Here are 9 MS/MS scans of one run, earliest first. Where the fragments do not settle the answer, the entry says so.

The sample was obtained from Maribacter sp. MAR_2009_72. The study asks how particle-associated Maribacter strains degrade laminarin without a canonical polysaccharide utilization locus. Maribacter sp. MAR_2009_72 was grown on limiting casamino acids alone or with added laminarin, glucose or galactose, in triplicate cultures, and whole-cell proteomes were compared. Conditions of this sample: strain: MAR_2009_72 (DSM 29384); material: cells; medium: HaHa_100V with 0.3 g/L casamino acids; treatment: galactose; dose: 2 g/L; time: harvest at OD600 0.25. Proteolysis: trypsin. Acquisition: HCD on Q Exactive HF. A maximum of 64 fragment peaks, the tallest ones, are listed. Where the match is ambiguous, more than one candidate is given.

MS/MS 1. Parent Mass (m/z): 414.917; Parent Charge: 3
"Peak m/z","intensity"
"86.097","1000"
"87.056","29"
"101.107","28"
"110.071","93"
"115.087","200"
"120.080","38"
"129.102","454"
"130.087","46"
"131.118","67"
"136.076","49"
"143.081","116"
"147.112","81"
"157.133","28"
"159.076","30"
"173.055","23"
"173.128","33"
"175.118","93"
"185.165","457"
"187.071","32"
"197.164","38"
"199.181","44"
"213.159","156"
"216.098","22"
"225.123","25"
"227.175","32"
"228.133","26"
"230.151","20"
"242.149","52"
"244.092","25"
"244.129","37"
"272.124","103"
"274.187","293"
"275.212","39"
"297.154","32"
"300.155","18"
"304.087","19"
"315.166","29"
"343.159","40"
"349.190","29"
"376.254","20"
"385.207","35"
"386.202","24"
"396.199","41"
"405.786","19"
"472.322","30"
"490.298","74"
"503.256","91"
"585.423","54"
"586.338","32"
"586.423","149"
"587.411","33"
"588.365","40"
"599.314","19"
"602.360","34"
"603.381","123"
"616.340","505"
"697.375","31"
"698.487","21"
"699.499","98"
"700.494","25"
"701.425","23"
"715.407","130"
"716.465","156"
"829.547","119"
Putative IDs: {"AAN(+0.98)GVIIINTKK": 0.95}
Monoisotopic mass: 1241.7343 Da
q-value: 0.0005
Order not shown by the fragments: N3-V5, T10-K11
Assigned peaks: 147.11: y1; 376.25: y3; 490.30: y4; 603.38: y5; 716.47: y6; 829.55: y7; 143.08: b2; 129.10: y1-H2O; 130.09: y1-NH3; 115.09: a2; 244.09: internal AN(+0.98)G; 272.12: internal N(+0.98)GV; 343.16: internal AN(+0.98)GV; 385.21: internal N(+0.98)GVI; 86.10: immonium L/I; 87.06: immonium N; 101.11: immonium K

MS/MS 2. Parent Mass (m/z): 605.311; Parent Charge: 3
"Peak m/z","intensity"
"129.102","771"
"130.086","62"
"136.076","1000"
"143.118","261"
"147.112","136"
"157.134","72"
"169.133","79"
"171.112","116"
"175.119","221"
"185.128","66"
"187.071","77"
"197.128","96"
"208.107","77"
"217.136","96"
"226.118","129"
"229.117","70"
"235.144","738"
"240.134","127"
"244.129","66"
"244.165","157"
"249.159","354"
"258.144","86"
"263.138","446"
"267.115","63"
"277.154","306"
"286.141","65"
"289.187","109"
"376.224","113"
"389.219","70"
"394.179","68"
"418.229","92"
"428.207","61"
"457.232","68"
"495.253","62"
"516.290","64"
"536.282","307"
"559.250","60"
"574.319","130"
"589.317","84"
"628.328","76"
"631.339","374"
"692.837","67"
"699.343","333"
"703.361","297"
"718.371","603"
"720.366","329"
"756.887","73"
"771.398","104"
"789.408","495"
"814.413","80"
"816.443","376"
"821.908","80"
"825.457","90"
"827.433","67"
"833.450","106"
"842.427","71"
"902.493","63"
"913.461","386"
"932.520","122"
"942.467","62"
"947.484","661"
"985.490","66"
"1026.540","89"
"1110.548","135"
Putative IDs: {"GLEKEALEDKYFVDR isolated at M+2": 0.99}
Monoisotopic mass: 1810.9101 Da
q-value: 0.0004
Protein match: Citrate synthase (V1I91_00710, A0ABU7INM9)
Order not shown by the fragments: G1-L2, E5-A6, L7-E8, V13-D14
Assigned peaks: 175.12: y1; 389.22: y3; 536.28: y4; 699.34: y5; 827.43: y6; 942.47: y7; 692.84: y11++; 756.89: y12++; 171.11: b2; 628.33: b6; 985.49: b9; 703.36: b12-H2O++; 143.12: a2; 136.08: immonium Y

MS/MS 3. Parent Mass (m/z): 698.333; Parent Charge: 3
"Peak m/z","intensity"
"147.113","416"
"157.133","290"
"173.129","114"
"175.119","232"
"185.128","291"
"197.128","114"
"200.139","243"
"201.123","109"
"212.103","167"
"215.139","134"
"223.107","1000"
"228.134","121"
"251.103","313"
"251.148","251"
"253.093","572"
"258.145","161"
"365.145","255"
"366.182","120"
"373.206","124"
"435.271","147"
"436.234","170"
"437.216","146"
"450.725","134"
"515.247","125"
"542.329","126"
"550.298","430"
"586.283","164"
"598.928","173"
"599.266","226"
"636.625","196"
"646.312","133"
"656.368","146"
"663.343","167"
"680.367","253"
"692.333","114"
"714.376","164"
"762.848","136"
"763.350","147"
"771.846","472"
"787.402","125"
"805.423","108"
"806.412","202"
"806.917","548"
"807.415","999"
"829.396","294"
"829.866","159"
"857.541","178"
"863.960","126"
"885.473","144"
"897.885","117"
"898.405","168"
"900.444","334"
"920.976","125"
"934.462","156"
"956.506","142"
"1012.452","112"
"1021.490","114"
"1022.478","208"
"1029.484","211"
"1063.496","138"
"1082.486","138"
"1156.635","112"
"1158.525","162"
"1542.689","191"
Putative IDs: {"LALHDPGTEEEADKYFEK isolated at M+1": 0.99}
Monoisotopic mass: 2090.9797 Da
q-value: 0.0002
Order not shown by the fragments: L1-A2, P6-T8, Y15-E17
Assigned peaks: 147.11: y1; 586.28: y4; 714.38: y5; 829.40: y6; 900.44: y7; 450.73: y7++; 1029.48: y8; 515.25: y8++; 1158.53: y9; 1542.69: y13; 771.85: y13++; 897.89: y15++; 598.93: y15+++; 636.63: y16+++; 185.13: b2; 435.27: b4; 550.30: b5; 805.42: b8; 934.46: b9; 1063.50: b10; 258.15: y2-H2O; 1012.45: y8-NH3; 762.85: y13-H2O++; 763.35: y13-NH3++; 787.40: b8-H2O; 157.13: a2; 692.33: precursor-NH3+++; 599.27: y15+++ M+1

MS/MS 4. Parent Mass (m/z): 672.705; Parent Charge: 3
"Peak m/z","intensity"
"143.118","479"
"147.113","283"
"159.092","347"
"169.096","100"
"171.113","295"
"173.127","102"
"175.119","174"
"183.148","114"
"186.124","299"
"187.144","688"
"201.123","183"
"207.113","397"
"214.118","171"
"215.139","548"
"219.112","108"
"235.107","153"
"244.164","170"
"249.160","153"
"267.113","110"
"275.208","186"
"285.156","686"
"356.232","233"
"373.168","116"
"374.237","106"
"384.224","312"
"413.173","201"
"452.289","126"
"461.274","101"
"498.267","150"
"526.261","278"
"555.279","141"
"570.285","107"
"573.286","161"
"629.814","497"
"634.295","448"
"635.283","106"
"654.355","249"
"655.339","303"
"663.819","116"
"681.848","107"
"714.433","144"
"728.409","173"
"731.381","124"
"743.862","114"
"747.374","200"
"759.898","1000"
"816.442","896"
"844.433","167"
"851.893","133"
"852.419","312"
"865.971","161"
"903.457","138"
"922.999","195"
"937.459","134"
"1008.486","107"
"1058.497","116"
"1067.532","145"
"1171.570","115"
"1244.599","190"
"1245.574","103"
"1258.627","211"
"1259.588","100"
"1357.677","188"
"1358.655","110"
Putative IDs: {"GLNVIGVSLDRTEEAWKK isolated at M+1": 0.90}
Monoisotopic mass: 2014.0847 Da
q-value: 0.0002
Order not shown by the fragments: G1-L2, S8-W16
Assigned peaks: 147.11: y1; 275.21: y2; 681.85: y11++; 731.38: y12++; 759.90: y13++; 816.44: y14++; 865.97: y15++; 923.00: y16++; 171.11: b2; 285.16: b3; 384.22: b4; 573.29: y9-NH3++; 1258.63: y10-NH3; 143.12: a2; 159.09: immonium W

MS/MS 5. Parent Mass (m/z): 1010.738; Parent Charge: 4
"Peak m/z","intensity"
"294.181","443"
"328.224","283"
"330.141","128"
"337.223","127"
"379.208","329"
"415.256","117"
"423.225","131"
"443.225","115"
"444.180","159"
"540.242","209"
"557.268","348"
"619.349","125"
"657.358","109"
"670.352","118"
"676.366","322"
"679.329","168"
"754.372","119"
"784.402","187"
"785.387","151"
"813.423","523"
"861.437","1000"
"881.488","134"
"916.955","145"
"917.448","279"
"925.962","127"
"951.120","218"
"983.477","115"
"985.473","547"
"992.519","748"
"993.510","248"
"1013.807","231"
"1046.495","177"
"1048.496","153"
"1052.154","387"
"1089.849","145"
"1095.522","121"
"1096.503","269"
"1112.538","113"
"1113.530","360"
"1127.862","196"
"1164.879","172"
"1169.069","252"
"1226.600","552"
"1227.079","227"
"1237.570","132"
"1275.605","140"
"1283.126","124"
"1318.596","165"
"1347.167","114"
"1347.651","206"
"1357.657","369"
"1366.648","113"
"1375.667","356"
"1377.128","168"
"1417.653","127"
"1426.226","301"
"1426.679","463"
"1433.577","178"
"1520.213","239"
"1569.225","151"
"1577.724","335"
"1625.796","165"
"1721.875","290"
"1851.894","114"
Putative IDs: no reliable match

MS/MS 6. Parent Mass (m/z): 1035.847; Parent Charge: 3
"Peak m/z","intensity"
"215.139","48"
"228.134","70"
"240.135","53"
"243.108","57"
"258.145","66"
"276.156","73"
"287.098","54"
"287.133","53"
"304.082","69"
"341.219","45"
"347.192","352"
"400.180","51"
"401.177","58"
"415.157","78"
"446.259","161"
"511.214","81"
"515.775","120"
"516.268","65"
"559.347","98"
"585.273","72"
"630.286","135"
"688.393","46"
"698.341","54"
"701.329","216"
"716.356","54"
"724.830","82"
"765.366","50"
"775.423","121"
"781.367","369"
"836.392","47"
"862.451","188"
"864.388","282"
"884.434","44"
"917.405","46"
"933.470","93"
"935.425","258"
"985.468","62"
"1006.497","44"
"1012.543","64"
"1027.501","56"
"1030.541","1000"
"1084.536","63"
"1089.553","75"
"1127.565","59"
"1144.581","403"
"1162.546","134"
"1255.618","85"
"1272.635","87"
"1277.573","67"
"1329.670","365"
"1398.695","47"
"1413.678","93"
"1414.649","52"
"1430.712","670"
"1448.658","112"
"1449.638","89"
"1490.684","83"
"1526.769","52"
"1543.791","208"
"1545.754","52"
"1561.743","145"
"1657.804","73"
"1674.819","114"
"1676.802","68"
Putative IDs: {"KEDWAAYAVQDGNLITGQNPASSELVAEK isolated at M+1": 0.99}
Monoisotopic mass: 3103.5098 Da
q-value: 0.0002
Order not shown by the fragments: K1-E2, D3-A5, V9-Q10, G12-N13, P20-A21, E28-K29
Assigned peaks: 276.16: y2; 347.19: y3; 446.26: y4; 559.35: y5; 688.39: y6; 775.42: y7; 862.45: y8; 1030.54: y10; 515.78: y10++; 1144.58: y11; 1272.64: y12; 1329.67: y13; 1430.71: y14; 1543.79: y15; 258.15: b2; 630.29: b5; 701.33: b6; 864.39: b7; 935.43: b8; 1162.55: b10; 1277.57: b11; 1448.66: b13; 724.83: b13++; 1561.74: b14; 781.37: b14++; 1674.82: b15; 1012.54: y10-H2O; 1127.57: y11-NH3; 1255.62: y12-NH3; 1413.68: y14-NH3; 1526.77: y15-NH3; 1027.50: y20-NH3++; 240.14: b2-H2O; 917.41: b8-H2O; 1657.80: b15-NH3; 836.39: a7; 215.14: internal IT; 228.13: internal VQ; 243.11: internal QN; 287.10: internal DGN; 287.13: internal TGQ; 341.22: internal NLI; 400.18: internal VQDG; 401.18: internal TGQN; 415.16: internal QDGN

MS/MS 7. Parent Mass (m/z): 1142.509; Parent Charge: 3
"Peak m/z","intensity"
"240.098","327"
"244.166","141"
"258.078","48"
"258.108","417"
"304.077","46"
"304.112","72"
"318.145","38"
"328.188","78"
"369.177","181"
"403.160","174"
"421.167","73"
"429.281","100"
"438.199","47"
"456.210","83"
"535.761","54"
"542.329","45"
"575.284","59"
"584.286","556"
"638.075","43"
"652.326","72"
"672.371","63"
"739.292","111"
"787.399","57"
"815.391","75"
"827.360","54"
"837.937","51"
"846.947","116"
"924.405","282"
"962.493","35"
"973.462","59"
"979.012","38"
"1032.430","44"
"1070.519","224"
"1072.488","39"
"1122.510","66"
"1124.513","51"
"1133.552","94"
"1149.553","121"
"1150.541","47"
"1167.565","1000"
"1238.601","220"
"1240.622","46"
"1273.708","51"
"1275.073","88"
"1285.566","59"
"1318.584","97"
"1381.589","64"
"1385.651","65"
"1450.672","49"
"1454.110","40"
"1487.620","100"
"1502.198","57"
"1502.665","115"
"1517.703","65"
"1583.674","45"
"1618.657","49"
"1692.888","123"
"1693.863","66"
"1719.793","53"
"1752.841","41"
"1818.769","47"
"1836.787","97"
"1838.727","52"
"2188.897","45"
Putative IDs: {"EQYPGVDSPVYGSYYSDMFAPPGEDQDGKPK isolated at M+2": 0.90}
Monoisotopic mass: 3422.4925 Da
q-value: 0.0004
Order not shown by the fragments: E1-Q2, P4-V10, Y11-M18, G23-E24, Q26-D27, G28-K29, P30-K31
Assigned peaks: 244.17: y2; 429.28: y4; 672.37: y6; 787.40: y7; 973.46: y9; 1070.52: y10; 535.76: y10++; 1167.57: y11; 584.29: y11++; 1238.60: y12; 1385.65: y13; 1502.20: y28++; 1583.67: y29++; 258.11: b2; 421.17: b3; 1072.49: b10; 1149.55: y11-H2O; 1150.54: y11-NH3; 575.28: y11-H2O++; 240.10: b2-H2O; 403.16: b3-H2O; 318.15: internal YPG; 369.18: internal PGVD; 456.21: internal PGVDS

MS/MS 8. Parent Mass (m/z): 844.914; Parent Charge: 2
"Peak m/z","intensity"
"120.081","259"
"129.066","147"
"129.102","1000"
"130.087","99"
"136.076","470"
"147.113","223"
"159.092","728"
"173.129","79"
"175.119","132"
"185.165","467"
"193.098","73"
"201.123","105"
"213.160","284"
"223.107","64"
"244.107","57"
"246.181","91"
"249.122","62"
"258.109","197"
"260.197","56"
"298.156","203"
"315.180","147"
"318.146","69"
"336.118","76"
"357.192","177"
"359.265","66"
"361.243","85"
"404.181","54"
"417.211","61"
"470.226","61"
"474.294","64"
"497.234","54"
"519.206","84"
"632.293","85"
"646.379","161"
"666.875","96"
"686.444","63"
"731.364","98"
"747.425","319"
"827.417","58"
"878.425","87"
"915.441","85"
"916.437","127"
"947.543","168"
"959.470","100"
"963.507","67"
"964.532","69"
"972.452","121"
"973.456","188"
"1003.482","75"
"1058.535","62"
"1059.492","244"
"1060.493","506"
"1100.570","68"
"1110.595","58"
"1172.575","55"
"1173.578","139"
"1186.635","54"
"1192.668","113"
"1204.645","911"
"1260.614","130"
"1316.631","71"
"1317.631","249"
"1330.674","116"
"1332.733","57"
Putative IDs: {"GAELGSISGPFGYFER isolated at M+2": 0.95}
Monoisotopic mass: 1685.8049 Da
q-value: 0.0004
Order not shown by the fragments: G1-A2, G5-S6, P10-E15
Assigned peaks: 175.12: y1; 915.44: y7; 972.45: y8; 1059.49: y9; 1172.58: y10; 1316.63: y12; 129.07: b2; 258.11: b3; 497.23: b6-H2O; 120.08: immonium F; 136.08: immonium Y; 916.44: y7 M+1; 973.46: y8 M+1; 1060.49: y9 M+1; 1173.58: y10 M+1; 1317.63: y12 M+1

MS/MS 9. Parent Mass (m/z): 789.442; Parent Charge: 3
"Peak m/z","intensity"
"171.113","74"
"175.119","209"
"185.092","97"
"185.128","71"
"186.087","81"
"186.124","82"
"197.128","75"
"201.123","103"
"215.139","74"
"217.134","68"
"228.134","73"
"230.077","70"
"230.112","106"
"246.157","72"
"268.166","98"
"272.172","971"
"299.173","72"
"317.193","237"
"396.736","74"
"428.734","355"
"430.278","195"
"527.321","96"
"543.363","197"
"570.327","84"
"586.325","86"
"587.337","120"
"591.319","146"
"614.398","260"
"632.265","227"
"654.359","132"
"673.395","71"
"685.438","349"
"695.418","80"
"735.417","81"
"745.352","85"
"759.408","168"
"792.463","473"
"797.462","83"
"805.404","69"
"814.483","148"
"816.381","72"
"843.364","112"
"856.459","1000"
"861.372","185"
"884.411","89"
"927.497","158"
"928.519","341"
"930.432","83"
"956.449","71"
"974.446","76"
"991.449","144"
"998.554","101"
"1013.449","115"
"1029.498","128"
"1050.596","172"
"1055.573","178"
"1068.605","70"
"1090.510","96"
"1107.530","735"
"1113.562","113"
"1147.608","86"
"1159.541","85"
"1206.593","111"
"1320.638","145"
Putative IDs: {"LTAVNAINLASLAWAPPAPM(+15.99)TVK isolated at M+1": 0.90}
Monoisotopic mass: 2364.2875 Da
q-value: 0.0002
Order not shown by the fragments: L1-T2, A3-A6, I7-S11, L12-W14, P17-A18, P19-K23
Assigned peaks: 591.32: y5; 759.41: y7; 856.46: y8; 428.73: y8++; 927.50: y9; 215.14: b2; 570.33: b6; 1068.61: b11; 527.32: y5-CH4SO; 792.46: y8-CH4SO; 396.74: y8-CH4SO++; 197.13: b2-H2O; 268.17: b3-H2O; 1050.60: b11-H2O; 299.17: internal NAI